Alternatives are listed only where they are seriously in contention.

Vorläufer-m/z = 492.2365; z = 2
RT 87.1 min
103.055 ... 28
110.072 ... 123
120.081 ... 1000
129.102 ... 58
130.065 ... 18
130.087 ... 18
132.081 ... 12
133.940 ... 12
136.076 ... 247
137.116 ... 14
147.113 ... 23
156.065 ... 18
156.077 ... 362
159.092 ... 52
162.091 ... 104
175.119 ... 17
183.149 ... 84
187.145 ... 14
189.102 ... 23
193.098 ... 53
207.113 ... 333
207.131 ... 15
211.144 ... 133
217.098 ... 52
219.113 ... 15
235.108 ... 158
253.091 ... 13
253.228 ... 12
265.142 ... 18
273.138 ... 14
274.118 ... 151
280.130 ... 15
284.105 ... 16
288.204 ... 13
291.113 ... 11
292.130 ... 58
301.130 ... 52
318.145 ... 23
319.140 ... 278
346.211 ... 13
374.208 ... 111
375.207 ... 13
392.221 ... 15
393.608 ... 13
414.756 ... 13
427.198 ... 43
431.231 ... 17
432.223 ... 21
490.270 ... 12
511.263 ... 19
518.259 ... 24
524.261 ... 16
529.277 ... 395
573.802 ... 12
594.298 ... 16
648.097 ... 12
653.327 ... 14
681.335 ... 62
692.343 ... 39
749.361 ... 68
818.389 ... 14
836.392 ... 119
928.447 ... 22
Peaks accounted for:
  156.077 y1
  319.140 y2
  432.223 y3
  529.277 y4
  265.142 y4++
  692.343 y5
  749.361 y6
  836.392 y7
  235.108 b2
  292.130 b3
  301.130 y2-H2O
  511.263 y4-H2O
  818.389 y7-H2O
  217.098 b2-H2O
  274.118 b3-H2O
  207.113 a2
  183.149 internal PL-CO
  211.144 internal PL
  318.145 internal GYP
  374.208 internal YPL
  431.231 internal GYPL
  110.072 immonium H
  120.081 immonium F
  136.076 immonium Y
Leading candidate: FSGYPLYH, confident
Modified residues: none; Molecular formula: C49H62N10O12; Theoretical neutral mass: 982.4549 Da; Intensity explained: 81%; Neutral mass: 982.458 Da; Stretches of unproven order: none

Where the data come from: The material is from Homo sapiens. The sample: material: prostate tissue, FFPE radical prostatectomy; extract: whole cell protein extract, FASP digest; method: super-SILAC spike-in, SAX fractionation, Q Exactive. Fragmented using HCD.